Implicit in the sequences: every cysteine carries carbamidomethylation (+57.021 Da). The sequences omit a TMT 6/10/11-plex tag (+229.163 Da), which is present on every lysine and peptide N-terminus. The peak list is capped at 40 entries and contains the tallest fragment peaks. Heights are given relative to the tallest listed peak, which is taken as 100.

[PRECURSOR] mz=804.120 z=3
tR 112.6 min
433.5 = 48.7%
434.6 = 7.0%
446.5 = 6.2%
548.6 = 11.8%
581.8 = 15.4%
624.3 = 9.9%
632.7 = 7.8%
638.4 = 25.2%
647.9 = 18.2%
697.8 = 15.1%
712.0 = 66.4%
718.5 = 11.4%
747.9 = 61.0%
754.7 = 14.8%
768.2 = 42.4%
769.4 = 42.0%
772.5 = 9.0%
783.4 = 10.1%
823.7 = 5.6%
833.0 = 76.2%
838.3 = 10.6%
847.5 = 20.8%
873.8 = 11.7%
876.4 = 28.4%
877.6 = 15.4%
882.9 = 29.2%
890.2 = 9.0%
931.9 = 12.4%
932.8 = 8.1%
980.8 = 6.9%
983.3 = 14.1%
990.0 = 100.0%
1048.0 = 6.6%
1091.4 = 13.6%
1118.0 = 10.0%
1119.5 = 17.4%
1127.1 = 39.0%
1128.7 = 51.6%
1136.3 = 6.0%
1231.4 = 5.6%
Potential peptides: {"SEGEDGKLFIGTAVDGK": 0.99}
Modifications: only the fixed ones
Formula: C98[13C]12H179N22[15N]3O34
Monoisotopic mass: 2409.3360 Da
Intensity explained: 38%
From protein: Plexin-A2 (PLXNA2, O75051)
Protein positions: 175-191
Neutral mass: 2409.338 Da
Assigned peaks: 433.5 = y2, 548.6 = y3, 718.5 = y5, 890.2 = y13^2, 983.3 = y15^2, 1048.0 = y16^2, 446.5 = b2, 632.7 = b4, 768.2 = b10^2, 847.5 = b12^2, 882.9 = b13^2, 823.7 = y12-H2O^2, 838.3 = b12-H2O^2, 873.8 = b13-H2O^2, 980.8 = b15-H2O^2, 990.0 = b15^2 or y8, 434.6 = y2 13C

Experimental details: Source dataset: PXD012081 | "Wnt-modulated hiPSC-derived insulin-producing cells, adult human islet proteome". The sample was taken from Homo sapiens. Experimental condition: run type: fraction series; material: hiPSC-derived pancreatic endocrine cells and adult pancreatic islets (mixed in TMT pool); extract: basic pH reversed-phase peptide fraction. The proteins underwent trypsin digestion. Setup: Orbitrap Fusion, CID. Fragment masses are of low resolution, good to about 0.5 m/z.